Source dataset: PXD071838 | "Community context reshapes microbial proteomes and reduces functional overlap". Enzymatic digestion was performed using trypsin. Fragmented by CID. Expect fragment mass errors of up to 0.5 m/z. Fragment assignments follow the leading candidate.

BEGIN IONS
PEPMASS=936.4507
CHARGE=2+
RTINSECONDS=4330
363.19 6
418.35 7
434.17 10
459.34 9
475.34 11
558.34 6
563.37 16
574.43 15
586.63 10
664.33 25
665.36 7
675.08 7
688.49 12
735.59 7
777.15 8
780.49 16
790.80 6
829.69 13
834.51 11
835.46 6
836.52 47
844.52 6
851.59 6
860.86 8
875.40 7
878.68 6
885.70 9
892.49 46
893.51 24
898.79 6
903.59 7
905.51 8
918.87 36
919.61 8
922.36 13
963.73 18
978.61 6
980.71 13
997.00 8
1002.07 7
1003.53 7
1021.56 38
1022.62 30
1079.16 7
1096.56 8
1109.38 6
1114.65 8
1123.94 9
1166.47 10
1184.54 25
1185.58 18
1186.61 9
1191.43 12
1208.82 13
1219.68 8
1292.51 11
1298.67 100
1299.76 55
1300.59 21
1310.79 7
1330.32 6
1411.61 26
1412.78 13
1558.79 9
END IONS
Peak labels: 363.19 -> y3 | 434.17 -> y4 | 563.37 -> y5 | 574.43 -> b5 | 664.33 -> y6 | 665.36 -> y6 13C | 688.49 -> b6 | 829.69 -> y14 2+ | 834.51 -> b7-NH3 | 835.46 -> b7-NH3 13C | 851.59 -> b7 | 875.40 -> y8-NH3 | 892.49 -> y8 | 893.51 -> y8 13C | 980.71 -> b8 | 1003.53 -> y9-H2O | 1021.56 -> y9 | 1022.62 -> y9 13C | 1184.54 -> y10 | 1185.58 -> y10 13C | 1298.67 -> y11 | 1299.76 -> y11 13C | 1411.61 -> y12 | 1412.78 -> y12 13C | 1558.79 -> y13
Possible identities:
1. VDVFINYEDLTEADTK: 0.99
Intensity explained: 56%; Bond coverage: 11 of 15; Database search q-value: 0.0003; Protein: TIGR00255 family protein (SAMN02745229_01260, A0A1M5X399); Position in protein: 62-77; Organism: Butyrivibrio fibrisolvens; Observed mass: 1870.887 Da